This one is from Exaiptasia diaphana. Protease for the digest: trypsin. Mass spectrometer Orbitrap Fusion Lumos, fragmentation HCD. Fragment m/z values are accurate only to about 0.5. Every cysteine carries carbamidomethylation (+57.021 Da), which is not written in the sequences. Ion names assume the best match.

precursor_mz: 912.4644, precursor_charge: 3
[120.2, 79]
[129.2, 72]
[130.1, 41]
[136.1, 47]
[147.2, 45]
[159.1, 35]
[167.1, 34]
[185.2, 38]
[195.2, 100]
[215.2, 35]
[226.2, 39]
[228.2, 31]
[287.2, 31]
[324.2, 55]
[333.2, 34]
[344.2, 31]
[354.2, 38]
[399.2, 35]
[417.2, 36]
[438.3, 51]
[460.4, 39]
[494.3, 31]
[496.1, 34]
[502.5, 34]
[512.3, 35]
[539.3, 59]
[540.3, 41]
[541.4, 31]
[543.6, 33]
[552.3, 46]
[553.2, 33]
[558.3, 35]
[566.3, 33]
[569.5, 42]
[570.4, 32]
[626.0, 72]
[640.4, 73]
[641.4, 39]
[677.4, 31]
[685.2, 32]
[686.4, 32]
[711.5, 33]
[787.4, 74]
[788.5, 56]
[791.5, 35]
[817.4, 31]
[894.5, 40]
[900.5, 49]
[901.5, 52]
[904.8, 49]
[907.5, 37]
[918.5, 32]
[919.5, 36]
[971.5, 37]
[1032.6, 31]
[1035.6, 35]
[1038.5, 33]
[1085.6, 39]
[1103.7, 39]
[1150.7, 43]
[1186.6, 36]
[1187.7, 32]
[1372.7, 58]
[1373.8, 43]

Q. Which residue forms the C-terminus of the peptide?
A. Lysine, K.

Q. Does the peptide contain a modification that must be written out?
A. No.

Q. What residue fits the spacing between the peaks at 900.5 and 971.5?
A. The match is alanine (A): gap 71.0, residue mass 71.0.

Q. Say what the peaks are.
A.
120.2 → immonium F
129.2 → y1-H2O
147.2 → y1
167.1 → a2
195.2 → b2
324.2 → b3
438.3 → y4 or b5
460.4 → b9^2
539.3 → y5
552.3 → b11^2
566.3 → b6
626.0 → b12^2
640.4 → y6
641.4 → y6 13C
787.4 → y7
791.5 → b8
900.5 → y8
901.5 → b9-H2O
918.5 → b18^2
919.5 → b9
971.5 → y9
1032.6 → b10
1085.6 → y10
1103.7 → b11
1186.6 → y11
1187.7 → y11 13C
1372.7 → y13
1373.8 → y13 13C

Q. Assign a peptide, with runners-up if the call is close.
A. GHEGGKPQQIAFLGETNALFTTGFSK (very strong)

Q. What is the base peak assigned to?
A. Ion b2 is the peak at m/z 195.2: the first 2 residues (GH), charge 1+.

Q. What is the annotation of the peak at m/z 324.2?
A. The peak at m/z 324.2 comes from b3, that is, the first 3 residues (GHE), charge 1+.

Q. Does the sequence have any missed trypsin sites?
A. Zero missed sites.